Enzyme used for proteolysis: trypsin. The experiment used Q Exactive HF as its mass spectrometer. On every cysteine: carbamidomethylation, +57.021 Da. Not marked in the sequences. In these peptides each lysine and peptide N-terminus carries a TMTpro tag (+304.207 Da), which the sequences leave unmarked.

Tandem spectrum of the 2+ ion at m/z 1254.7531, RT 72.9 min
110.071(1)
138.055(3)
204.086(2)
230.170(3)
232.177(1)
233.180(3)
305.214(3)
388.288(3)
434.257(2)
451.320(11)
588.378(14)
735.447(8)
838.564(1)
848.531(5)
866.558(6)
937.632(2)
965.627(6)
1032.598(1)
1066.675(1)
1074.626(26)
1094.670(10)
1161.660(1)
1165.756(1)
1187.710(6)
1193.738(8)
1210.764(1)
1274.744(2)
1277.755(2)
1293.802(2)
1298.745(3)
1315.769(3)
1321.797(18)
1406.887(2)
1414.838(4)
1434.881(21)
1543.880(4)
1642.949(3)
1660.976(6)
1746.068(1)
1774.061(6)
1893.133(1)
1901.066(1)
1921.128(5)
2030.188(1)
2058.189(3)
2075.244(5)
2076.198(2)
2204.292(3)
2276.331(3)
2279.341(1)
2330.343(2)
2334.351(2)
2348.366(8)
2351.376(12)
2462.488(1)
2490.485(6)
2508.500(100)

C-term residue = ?
K = lysine.

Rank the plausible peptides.
- EKVEVQLPELFHK (confidence 99%)

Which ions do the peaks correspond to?
110.07 imm. H
305.21 whole tag
434.26 b1
451.32 y1
588.38 y2
735.45 y3
838.56 a2
848.53 y4
866.56 b2
937.63 a3
965.63 b3
1066.68 a4
1074.63 y6
1094.67 b4
1187.71 y7
1193.74 b5
1293.80 a6
1298.75 y8-NH3
1315.77 y8
1321.80 b6
1406.89 a7
1414.84 y9
1434.88 b7
1543.88 y10
1642.95 y11
1660.98 b9
1746.07 a10
1774.06 b10
1893.13 a11
1921.13 b11
2030.19 a12
2058.19 b12
2075.24 y12
2508.50 precursor

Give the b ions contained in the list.
b1, b2, b3, b4, b5, b6, b7, b9, b10, b11 and b12.

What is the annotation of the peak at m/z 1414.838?
Peak m/z 1414.838 -> y9: the last 9 residues (VQLPELFHK), charge 1+.